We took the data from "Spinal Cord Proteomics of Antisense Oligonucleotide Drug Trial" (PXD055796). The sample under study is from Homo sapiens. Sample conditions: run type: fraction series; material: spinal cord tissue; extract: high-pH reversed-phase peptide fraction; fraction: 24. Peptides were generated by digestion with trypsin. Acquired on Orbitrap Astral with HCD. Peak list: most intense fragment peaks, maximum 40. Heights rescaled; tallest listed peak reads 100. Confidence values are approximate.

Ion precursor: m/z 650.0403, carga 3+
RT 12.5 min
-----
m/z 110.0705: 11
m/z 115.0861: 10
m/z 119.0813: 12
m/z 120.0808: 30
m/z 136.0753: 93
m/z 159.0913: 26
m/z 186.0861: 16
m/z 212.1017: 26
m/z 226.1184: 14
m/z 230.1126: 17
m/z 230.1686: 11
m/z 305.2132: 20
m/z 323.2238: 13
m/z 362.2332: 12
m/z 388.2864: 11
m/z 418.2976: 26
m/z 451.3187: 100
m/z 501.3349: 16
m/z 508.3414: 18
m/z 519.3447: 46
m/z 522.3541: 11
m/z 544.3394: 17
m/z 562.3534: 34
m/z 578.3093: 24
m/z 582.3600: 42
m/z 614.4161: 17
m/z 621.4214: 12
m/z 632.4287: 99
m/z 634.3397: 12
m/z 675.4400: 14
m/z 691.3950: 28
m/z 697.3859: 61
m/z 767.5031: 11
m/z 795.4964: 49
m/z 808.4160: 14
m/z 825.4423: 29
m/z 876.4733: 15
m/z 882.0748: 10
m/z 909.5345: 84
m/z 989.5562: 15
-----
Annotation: {"451.3187": "y1", "632.4287": "b3", "136.0753": "Y immonium", "909.5345": "b5", "697.3859": "y3", "795.4964": "b4", "519.3447": "b2", "582.3600": "y2", "825.4423": "y4", "212.1017": "int(TQ-H2O)", "418.2976": "b1", "305.2132": "cleaved tag", "614.4161": "b3-H2O", "230.1126": "int(TQ)", "501.3349": "b2-H2O", "808.4160": "y4-NH3"}
Suggested sequence: [TMTpro]-LTLYNLTQDMK[TMTpro]
Confidence in the match: 99%
Modifications: a TMTpro tag on the N-terminus and a TMTpro tag on K11 | Precursor mass error: -0.3 ppm | Intensity explained: 66% | Bonds covered: 9 of 10 | Peptide ends: one end was not made by the enzyme | Residues whose order the peaks leave open: L6-T7